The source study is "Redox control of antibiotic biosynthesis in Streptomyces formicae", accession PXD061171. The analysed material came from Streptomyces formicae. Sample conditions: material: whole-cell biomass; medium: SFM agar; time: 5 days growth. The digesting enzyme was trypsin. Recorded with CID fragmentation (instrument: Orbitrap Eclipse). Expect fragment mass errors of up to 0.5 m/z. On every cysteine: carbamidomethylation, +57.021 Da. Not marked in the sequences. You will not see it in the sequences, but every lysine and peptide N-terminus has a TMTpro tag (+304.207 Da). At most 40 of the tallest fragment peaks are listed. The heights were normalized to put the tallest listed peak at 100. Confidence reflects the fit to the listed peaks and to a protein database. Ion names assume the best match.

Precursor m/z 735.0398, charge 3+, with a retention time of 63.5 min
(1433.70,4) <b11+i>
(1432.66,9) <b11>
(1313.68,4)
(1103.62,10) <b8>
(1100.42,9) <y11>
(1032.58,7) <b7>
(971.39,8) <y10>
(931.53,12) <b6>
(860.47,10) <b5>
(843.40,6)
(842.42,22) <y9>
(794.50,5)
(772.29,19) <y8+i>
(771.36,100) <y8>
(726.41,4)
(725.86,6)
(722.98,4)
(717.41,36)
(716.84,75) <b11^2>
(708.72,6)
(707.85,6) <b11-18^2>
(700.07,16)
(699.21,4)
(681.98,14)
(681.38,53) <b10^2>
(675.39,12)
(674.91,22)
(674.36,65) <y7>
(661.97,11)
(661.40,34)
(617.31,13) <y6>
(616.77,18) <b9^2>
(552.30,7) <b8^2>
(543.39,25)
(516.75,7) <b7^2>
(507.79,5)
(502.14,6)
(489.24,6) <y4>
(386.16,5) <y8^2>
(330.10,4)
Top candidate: QVAAWATAEEAPGGAEQGR (99%)
Modified residues: only the fixed ones | Chemical formula: C88[13C]7H148N26[15N]2O32 | Precursor error: -0.6 ppm | Matched intensity: 67% | Taxon: Streptomyces formicae | Precursor neutral mass: 2202.098 Da | Order not fixed by the main ion series: Q1-W5, G14-A15, E16-R19